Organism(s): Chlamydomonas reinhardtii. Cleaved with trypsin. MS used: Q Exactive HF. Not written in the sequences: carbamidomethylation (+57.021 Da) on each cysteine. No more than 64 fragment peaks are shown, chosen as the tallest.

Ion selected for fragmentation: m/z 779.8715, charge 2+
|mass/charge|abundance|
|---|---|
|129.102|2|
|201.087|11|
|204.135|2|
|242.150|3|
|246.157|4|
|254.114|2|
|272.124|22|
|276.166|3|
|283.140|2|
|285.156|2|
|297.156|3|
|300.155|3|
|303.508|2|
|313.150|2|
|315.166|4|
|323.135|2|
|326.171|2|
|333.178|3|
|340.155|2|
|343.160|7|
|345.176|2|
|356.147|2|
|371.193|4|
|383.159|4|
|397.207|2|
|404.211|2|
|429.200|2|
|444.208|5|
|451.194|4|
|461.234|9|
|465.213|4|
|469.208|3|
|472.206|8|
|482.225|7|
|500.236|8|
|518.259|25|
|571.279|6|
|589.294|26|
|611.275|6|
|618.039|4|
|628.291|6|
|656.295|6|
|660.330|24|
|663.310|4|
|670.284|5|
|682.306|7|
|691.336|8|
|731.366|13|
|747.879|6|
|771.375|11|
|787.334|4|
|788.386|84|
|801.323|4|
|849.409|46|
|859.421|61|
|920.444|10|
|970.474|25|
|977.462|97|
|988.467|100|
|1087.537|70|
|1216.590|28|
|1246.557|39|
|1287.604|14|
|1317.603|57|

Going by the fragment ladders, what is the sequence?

The precursor appears at m/z 779.8715 with charge 2+; its neutral mass is 1557.728 Da.

Start at 19.018 (water plus a proton) and follow the y series from the C-terminus:
y2 204.135: +185.117 = a gap (could be G + K, in either order)
y3 333.178: +129.043 = E
y4 404.211: +71.033 = A
y5 461.234: +57.023 = G
y6 518.259: +57.025 = G
y7 589.294: +71.035 = A
y8 660.330: +71.036 = A
y9 731.366: +71.036 = A
y10 788.386: +57.020 = G
y11 859.421: +71.035 = A
y12 988.467: +129.046 = E
y13 1087.537: +99.070 = V
y14 1216.590: +129.053 = E
Step from the final y ion to the whole peptide (MH+): 342.15 = a stretch that the mass alone does not identify

b series, read from the N-terminus, starting from a proton (1.007):
b2 201.087: +200.080 = a gap (could be A + E, in either order)
b3 272.124: +71.037 = A
b4 343.160: +71.036 = A
b5 472.206: +129.046 = E
b6 571.279: +99.073 = V

Combined: {200.080}AAEVEAGAAAGGAE{185.117}. These steps give only the mass of each gap.

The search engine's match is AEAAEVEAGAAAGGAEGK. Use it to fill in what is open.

200.080 = AE (calculated 200.080)
185.117 = GK (calculated 185.116)
The peptide's calculated mass is 1557.727 Da.

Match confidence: confident
Peak annotations: y2+ at 204.135 | y3+ at 333.178 | y4+ at 404.211 | y5+ at 461.234 | y6+ at 518.259 | y7+ at 589.294 | y8+ at 660.330 | y9+ at 731.366 | y10+ at 788.386 | y11+ at 859.421 | y12+ at 988.467 | y13+ at 1087.537 | y14+ at 1216.590 | y15+ at 1287.604 | b2+ at 201.087 | b3+ at 272.124 | b4+ at 343.160 | b5+ at 472.206 | b6+ at 571.279 | y1-H2O+ at 129.102 | y3-H2O+ at 315.166 | y5-NH3+ at 444.208 | y10-NH3+ at 771.375 | y12-H2O+ at 970.474 | b3-H2O+ at 254.114 | b7-H2O+ at 682.306 | internal AEV at 300.155 | internal AAEV at 371.193 | internal AEVE at 429.200